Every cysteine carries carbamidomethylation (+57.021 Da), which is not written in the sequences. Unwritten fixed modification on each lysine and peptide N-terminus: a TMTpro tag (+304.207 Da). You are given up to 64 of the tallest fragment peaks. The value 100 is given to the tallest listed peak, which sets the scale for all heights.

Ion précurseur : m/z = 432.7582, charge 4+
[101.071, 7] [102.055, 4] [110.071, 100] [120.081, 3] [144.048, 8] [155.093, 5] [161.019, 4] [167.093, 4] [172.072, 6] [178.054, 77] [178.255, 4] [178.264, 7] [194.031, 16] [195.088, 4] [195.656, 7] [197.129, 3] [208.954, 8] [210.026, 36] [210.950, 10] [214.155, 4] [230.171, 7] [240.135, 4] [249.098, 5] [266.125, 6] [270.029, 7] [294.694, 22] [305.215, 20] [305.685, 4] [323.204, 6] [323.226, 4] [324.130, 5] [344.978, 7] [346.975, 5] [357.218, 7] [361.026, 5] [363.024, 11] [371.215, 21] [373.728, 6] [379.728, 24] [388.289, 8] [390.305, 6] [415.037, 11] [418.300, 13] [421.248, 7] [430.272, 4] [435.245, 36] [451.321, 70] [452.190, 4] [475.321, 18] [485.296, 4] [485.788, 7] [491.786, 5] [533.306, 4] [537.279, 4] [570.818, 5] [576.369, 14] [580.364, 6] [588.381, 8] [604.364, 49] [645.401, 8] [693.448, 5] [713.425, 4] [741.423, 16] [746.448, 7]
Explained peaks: 451.321 (y1), 588.381 (y2), 294.694 (y2 2+), 645.401 (y3), 323.204 (y3 2+), 746.448 (y4), 373.728 (y4 2+), 430.272 (y5 2+), 418.300 (b1), 475.321 (b2), 604.364 (b3), 741.423 (b4), 371.215 (b4 2+), 435.245 (b5 2+), 491.786 (b6 2+), 570.818 (b8 2+), 485.296 (y6-H2O 2+), 485.788 (y6-NH3 2+), 533.306 (b7-H2O 2+), 390.305 (a1), 576.369 (a3), 713.425 (a4), 167.093 (GH-CO internal), 195.088 (GH internal), 266.125 (HQ internal), 324.130 (GEH internal), 452.190 (GEHQ internal), 101.071 (imm Q), 102.055 (imm E), 110.071 (imm H), 305.215 (intact tag)
Likeliest peptide: IGEHQLTGHK (prob. 0.99)
Precursor error: +3.6 ppm | Explained intensity: 60% | Bonds covered: 9 of 9 | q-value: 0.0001 | From protein: 5'-AMP-activated protein kinase catalytic subunit alpha-2 (Prkaa2, Q8BRK8) | Order not fixed by the main ion series: none

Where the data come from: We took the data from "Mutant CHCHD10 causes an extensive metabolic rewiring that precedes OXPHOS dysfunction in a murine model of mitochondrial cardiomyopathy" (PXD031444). The material is from Mus musculus. Sample conditions: material: heart. Enzyme used for proteolysis: trypsin. How were the spectra acquired? On Orbitrap Fusion Lumos, using HCD.